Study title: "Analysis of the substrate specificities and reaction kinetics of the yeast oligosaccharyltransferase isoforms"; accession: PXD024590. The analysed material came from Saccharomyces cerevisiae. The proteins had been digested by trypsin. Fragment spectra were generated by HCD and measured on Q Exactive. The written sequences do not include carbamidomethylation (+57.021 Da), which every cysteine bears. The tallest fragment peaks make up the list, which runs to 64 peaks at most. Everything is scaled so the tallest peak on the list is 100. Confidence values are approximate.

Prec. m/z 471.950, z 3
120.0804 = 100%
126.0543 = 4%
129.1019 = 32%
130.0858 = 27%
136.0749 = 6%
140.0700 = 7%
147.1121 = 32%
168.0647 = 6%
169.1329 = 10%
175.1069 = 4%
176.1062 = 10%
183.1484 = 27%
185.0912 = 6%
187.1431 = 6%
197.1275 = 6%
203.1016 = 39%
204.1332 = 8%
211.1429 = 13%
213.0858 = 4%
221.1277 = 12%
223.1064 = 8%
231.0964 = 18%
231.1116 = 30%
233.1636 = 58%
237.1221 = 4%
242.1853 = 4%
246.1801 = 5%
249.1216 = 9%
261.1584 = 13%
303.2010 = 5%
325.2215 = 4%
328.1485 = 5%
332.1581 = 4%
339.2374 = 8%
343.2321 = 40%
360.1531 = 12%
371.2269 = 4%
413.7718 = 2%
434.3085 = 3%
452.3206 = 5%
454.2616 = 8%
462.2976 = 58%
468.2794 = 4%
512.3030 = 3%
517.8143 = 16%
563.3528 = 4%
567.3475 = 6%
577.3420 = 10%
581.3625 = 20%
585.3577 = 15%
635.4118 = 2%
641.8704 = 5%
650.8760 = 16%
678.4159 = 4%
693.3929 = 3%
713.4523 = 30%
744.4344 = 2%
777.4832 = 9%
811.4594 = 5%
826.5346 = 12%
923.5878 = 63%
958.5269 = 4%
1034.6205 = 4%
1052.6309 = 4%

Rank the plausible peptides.
#1 LFTEPIKLEPVK - 99%

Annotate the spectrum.
120.0804 is immonium F, 129.1019 is y1-H2O, 130.0858 is y1-NH3, 147.1121 is y1, 169.1329 is internal-PV-CO, 183.1484 is internal-PI-CO, 197.1275 is internal-PV, 203.1016 is internal-TE-CO, 211.1429 is internal-PI, 213.0858 is internal-TE-H2O, 221.1277 is internal-FT-CO, 231.0964 is internal-TE, 231.1116 is internal-FT-H2O, 233.1636 is a2, 242.1853 is internal-IK, 246.1801 is y2, 249.1216 is internal-FT, 261.1584 is b2, 325.2215 is y3-H2O, 328.1485 is internal-TEP, 339.2374 is internal-PIK, 343.2321 is y3, 371.2269 is internal-KLE, 413.7718 is y7(2+), 452.3206 is internal-PIKL, 454.2616 is y4-H2O, 462.2976 is y8(2+), 468.2794 is internal-EPIK, 517.8143 is y9-H2O(2+), 567.3475 is y5-H2O, 577.3420 is y10(2+), 581.3625 is internal-PIKLE, 585.3577 is y5, 641.8704 is y11-H2O(2+), 650.8760 is y11(2+), 678.4159 is internal-PIKLEP, 713.4523 is y6, 811.4594 is b7-H2O, 826.5346 is y7, 923.5878 is y8, 1034.6205 is y9-H2O, 1052.6309 is y9